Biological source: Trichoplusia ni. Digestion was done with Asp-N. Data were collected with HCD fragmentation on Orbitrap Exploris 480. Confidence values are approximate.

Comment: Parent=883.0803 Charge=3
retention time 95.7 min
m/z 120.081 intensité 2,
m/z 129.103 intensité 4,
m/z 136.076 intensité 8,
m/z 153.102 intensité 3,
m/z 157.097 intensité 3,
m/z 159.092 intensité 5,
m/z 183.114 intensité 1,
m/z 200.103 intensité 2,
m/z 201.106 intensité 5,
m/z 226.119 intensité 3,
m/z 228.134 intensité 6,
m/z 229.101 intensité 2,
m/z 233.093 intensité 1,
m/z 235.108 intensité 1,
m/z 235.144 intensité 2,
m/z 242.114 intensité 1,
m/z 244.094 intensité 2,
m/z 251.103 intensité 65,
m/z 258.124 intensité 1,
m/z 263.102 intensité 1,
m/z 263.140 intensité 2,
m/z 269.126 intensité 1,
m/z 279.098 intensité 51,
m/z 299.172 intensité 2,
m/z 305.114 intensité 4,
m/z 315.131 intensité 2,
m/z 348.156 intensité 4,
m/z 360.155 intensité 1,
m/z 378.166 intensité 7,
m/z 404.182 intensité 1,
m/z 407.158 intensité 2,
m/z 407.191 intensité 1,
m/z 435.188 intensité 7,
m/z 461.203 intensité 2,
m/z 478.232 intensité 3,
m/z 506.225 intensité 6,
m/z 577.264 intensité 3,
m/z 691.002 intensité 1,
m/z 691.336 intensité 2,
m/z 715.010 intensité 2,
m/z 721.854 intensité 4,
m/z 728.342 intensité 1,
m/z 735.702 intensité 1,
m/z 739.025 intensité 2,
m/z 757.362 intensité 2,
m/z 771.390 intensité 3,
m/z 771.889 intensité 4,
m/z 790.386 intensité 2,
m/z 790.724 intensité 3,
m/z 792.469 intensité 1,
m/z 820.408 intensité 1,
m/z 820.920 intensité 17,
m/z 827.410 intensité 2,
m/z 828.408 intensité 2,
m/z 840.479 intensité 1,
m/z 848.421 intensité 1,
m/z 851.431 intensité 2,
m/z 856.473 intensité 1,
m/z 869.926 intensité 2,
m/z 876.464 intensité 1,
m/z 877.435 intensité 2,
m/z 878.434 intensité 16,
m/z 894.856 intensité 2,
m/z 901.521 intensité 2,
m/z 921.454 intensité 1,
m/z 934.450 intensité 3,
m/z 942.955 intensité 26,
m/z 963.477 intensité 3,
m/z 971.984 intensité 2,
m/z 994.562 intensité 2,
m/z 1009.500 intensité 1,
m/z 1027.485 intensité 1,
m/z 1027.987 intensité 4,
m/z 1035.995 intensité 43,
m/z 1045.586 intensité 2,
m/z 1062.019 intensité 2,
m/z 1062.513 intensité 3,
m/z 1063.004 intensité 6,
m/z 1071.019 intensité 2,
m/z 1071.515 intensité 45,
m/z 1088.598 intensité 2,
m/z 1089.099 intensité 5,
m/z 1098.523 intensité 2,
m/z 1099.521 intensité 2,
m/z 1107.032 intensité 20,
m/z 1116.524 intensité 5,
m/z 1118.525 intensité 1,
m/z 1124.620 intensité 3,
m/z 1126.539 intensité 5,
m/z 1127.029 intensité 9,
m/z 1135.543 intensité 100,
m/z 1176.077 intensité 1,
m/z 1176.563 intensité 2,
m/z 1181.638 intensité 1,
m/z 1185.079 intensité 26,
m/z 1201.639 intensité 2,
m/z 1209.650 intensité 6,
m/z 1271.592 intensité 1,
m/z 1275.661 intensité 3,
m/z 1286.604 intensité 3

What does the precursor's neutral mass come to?
First m/z − 1.00728, then × 3: 2646.219 Da.

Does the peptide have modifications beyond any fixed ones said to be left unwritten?
Yes, it bears carbamidomethylation on C13.

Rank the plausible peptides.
{"DYVGAAWEDVVRC(cam)GGGKVRYFNE": "high"}

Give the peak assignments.
120.08,immonium F
129.10,int(VG-CO)
136.08,immonium Y
157.10,int(VG)
159.09,immonium W
200.10,int(GAA)
228.13,int(VGA)
235.14,int(YV-CO)
244.09,y2-H2O
251.10,a2
258.12,int(AW)
263.14,int(YV)
279.10,b2
299.17,int(VGAA)
360.16,b3-H2O
378.17,b3
407.19,a4
435.19,b4
478.23,a5
506.23,b5
577.26,b6
721.85,y12²⁺
728.34,y5
757.36,y20³⁺
771.39,y13²⁺
771.89,y13²⁺ M+1
790.39,y21³⁺
790.72,y21³⁺ M+1
820.92,y14²⁺
827.41,y6
869.93,y15-NH3²⁺
878.43,y15²⁺
934.45,y16-NH3²⁺
942.96,y16²⁺
1027.49,y17-NH3²⁺
1036.00,y17²⁺
1062.51,y18-H2O²⁺
1063.00,y18-NH3²⁺
1071.52,y18²⁺
1098.52,y19-NH3²⁺
1107.03,y19²⁺
1126.54,y20-H2O²⁺
1127.03,y20-NH3²⁺
1135.54,y20²⁺
1176.08,y21-H2O²⁺
1176.56,y21-NH3²⁺
1185.08,y21²⁺
1286.60,y11